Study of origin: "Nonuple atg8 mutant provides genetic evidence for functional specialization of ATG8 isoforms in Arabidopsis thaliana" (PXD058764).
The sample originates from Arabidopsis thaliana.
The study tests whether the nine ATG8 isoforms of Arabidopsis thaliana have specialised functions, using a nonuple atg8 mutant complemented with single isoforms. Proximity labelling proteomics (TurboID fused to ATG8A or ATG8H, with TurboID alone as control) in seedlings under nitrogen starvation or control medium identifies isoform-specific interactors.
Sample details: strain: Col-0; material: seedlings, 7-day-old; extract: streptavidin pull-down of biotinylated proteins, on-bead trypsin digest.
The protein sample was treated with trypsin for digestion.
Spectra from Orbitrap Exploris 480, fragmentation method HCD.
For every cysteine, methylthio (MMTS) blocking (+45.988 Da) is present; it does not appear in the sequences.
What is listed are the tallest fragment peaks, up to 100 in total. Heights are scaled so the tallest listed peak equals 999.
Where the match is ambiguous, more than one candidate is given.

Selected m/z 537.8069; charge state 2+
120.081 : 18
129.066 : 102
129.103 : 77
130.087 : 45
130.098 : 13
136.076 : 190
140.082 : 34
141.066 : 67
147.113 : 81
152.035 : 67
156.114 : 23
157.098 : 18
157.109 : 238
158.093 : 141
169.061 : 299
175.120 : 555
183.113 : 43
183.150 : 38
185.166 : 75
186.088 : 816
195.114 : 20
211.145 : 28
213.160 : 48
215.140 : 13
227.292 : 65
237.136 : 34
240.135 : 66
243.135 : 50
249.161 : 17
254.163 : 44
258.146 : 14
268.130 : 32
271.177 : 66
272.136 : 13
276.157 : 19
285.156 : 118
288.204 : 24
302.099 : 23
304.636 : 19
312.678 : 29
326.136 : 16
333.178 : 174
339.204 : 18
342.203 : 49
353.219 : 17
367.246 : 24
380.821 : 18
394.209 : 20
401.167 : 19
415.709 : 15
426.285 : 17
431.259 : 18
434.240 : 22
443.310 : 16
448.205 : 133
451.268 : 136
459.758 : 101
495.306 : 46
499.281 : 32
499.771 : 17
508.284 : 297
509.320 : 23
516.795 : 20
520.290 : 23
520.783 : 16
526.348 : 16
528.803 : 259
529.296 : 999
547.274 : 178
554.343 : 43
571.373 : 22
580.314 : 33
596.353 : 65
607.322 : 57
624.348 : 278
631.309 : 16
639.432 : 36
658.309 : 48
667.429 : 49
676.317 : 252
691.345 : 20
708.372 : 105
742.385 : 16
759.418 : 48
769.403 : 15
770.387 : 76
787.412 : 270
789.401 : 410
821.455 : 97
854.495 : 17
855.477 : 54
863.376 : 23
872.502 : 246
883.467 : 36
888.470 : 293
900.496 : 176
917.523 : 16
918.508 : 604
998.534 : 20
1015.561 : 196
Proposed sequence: RPLQEYIR
Estimated confidence: very strong, 99%
Alternatives: nothing close
PTMs: none; Calculated monoisotopic mass: 1073.5982 Da; Mass error: +1.0 ppm; Precursor neutral mass: 1073.599 Da
What each peak is: y1 (175.12), y2 (288.20), y3 (451.27), y4 (580.31), y5 (708.37), y6 (821.46), y7 (918.51), y7²⁺ (459.76), b2 (254.16), b3 (367.25), b4 (495.31), b5 (624.35), b5²⁺ (312.68), b6 (787.41), b6²⁺ (394.21), b7 (900.50), y1-H2O (157.11), y1-NH3 (158.09), y2-NH3 (271.18), y3-NH3 (434.24), y5-NH3 (691.35), b2-NH3 (237.14), b5-NH3 (607.32), b6-H2O (769.40), b6-NH3 (770.39), b7-NH3 (883.47), a5 (596.35), a6 (759.42), a7 (872.50), prec-H2O²⁺ (528.80), prec-NH3²⁺ (529.30), PL-CO internal (183.15), PL internal (211.15), PLQ internal (339.20), PLQEY internal (631.31), imm(Y) (136.08)